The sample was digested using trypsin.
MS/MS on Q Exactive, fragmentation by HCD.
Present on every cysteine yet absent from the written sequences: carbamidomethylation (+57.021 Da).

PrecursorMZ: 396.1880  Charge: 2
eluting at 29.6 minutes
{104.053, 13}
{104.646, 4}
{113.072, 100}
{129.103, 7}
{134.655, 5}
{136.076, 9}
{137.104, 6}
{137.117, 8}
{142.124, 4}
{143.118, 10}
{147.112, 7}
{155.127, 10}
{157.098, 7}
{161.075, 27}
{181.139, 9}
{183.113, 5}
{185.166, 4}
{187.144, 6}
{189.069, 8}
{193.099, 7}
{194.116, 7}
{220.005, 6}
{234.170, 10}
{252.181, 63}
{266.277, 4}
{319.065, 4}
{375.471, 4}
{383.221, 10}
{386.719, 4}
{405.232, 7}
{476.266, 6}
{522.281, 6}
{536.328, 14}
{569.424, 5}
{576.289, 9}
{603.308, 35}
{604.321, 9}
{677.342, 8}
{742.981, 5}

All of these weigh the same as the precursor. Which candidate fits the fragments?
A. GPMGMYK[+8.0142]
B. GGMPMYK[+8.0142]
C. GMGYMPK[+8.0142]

Option C: GMGYMPK[+8.0142].

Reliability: confident, 98%
Annotated peaks: 104.053 imm. M; 136.076 imm. Y; 137.117 y1-H2O; 155.127 y1; 161.075 a2; 189.069 b2; 234.170 y2-H2O; 252.181 y2; 383.221 y3; 603.308 y5